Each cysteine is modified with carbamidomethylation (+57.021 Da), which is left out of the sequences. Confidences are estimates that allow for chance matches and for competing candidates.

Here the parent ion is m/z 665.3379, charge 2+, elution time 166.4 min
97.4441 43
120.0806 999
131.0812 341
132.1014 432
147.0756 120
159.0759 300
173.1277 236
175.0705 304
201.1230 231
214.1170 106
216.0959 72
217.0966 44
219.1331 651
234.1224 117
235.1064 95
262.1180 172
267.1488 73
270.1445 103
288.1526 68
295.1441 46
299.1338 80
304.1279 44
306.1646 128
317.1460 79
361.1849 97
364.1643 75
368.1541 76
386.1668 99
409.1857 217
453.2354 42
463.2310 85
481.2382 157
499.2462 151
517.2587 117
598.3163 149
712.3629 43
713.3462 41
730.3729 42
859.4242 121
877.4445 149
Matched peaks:
mz,ion
120.0806,Imm-F
131.0812,a2
132.1014,y1
147.0756,internal-SS-CO
159.0759,b2
175.0705,internal-SS
201.1230,y2-H2O
214.1170,internal-VN
216.0959,b3
217.0966,internal-FS-H2O
219.1331,y2
234.1224,internal-NF-CO
235.1064,internal-FS
262.1180,internal-NF
267.1488,internal-FF-CO
288.1526,y3-H2O
295.1441,internal-FF
299.1338,b4-H2O
306.1646,y3
317.1460,b4
361.1849,internal-VNF
386.1668,b5-H2O
409.1857,internal-NFF
453.2354,y4
499.2462,b6-H2O
517.2587,b6
598.3163,b7-H2O
712.3629,b8-H2O
713.3462,b8-NH3
730.3729,b8
859.4242,b9-H2O
877.4445,b9
Plausible peptides: {"SAGTSLVNFFSSL": "99%"}
Elemental formula: C60H92N14O20
Mass error: +0.0 ppm
Share of listed intensity explained: 87%
Backbone bonds with an ion: 9 of 12
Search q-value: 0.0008
Measured neutral mass: 1328.661 Da
Termini: one end was not made by the enzyme

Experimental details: Protease: trypsin. Mass spectrometer: Q Exactive Plus.